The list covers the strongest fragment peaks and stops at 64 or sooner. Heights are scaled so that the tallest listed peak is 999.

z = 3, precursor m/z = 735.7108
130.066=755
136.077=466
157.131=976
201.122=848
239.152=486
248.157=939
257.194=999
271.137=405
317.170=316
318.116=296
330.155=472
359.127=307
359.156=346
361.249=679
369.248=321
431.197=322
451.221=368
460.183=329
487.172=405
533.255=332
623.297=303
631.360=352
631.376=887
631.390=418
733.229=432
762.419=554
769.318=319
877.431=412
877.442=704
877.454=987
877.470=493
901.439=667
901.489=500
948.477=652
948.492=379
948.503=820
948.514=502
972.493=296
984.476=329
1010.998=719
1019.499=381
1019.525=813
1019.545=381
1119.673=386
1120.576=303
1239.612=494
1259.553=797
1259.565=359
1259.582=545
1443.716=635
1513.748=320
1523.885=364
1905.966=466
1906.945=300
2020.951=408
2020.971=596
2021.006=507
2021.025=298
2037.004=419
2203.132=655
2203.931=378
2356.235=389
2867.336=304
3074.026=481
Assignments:
157.131  a2
248.157  y2
271.137  int. AAQ
318.116  int. ADM
359.127  int. NED
359.156  int. TAAD
361.249  y3
631.376  y6
762.419  y7
877.442  y8
948.477  y9
1010.998  y18++
1019.525  y10
1120.576  y11
1239.612  b11-H2O
1443.716  b13
1906.945  y17
2020.971  y18
First choice: ALNEDLRSWTAADMAAQITK
Est. probability: 99%
Could also be: none
Mass error: +9.5 ppm | Intensity explained: 33% | Cleavages seen: 10 of 19 | Measured neutral mass: 2204.111 Da

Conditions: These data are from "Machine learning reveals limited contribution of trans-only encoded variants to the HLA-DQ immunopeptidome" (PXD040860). The origin of the sample is Homo sapiens. The peptides went into the measurement without being digested by a protease. Analysis was carried out on TripleTOF 5600.